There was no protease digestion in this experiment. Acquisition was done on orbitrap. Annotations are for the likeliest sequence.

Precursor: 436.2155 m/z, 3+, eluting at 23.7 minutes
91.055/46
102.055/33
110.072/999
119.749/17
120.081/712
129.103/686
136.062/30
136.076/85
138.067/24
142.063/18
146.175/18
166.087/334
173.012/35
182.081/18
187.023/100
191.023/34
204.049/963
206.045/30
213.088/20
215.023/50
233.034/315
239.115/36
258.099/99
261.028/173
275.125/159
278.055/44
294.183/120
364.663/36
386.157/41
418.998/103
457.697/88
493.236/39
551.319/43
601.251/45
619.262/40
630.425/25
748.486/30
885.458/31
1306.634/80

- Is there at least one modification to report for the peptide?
  Modifications to report: none.

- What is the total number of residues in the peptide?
  Peptide length = 11 residues.

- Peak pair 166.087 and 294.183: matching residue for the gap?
  For a gap of 128.096, the match is lysine (K), with residue mass 128.095.

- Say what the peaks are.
  y1 +F at 166.087, y2 +K at 294.183, y5 +TGV at 551.319, b2 +HH at 275.125, b2 2+ at 138.067, b5 +ENT at 619.262, b8 2+ +HTG at 457.697, y8-H2O at 885.458, b3-H2O at 386.157, b5-H2O at 601.251, precursor at 1306.634, internal-TH at 239.115, immonium E at 102.055, immonium H at 110.072, immonium F at 120.081

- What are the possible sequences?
  HHENTHTGVKF - high

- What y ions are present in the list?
  y1, y2 and y5.

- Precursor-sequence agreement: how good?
  The m/z should be 436.2144 in theory, so the error is +2.5 ppm.

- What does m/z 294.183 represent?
  m/z 294.183 is due to y2, that is, the last 2 residues (KF), charge 1+.

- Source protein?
  Zinc finger protein 81 (ZNF81, P51508), residues 235 to 245.